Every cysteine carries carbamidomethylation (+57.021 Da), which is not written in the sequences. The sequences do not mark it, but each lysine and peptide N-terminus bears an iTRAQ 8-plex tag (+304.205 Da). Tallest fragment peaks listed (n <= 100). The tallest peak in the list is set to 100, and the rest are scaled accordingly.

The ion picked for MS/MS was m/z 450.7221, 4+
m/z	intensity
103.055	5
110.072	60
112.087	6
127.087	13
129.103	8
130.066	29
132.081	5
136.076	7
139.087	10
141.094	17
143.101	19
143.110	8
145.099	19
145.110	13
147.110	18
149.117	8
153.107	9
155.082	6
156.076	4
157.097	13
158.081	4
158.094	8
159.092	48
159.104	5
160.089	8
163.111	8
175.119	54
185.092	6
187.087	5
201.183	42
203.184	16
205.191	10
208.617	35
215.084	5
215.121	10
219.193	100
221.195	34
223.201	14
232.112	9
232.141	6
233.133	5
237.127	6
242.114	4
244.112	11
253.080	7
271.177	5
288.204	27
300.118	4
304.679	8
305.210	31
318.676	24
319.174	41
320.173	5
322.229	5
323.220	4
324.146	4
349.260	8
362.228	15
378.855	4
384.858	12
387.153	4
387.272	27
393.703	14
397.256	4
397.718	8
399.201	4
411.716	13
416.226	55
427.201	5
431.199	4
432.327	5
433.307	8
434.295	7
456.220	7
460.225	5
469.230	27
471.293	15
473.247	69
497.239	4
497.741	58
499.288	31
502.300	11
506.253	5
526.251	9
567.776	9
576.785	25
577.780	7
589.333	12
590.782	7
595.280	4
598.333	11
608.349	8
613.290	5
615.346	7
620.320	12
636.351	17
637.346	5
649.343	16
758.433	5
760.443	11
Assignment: GHHWDGWFGPSGR
Probability: 99%
PTMs: only the fixed ones | Precursor mass error: -0.1 ppm | Matched intensity: 48% | Backbone bonds with an ion: 12 of 12 | Observed mass: 1798.859 Da | Order not shown by the fragments: none
Ions assigned: {"175.12": "y1", "232.14": "y2", "319.17": "y3", "160.09": "y3^2", "416.23": "y4", "208.62": "y4^2", "473.25": "y5", "237.13": "y5^2", "620.32": "y6", "362.23": "b1", "499.29": "b2", "636.35": "b3", "318.68": "b3^2", "411.72": "b4^2", "469.23": "b5^2", "497.74": "b6^2", "590.78": "b7^2", "158.09": "y1-17", "399.20": "y4-17", "456.22": "y5-17", "460.23": "b5-18^2", "471.29": "a2", "608.35": "a3", "127.09": "int. GP-28", "155.08": "int. GP", "157.10": "int. PS-28", "185.09": "int. PS", "242.11": "int. GPS", "324.15": "int. HW", "110.07": "immonium H", "112.09": "immonium R-17", "159.09": "immonium W", "305.21": "cleaved tag"}

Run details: Sample origin: Penaeus vannamei. The sample: material: hepatopancreas; treatment: white spot syndrome virus infection; time: 12 h post infection. Cleavage enzyme: trypsin. Data acquired on Q Exactive HF.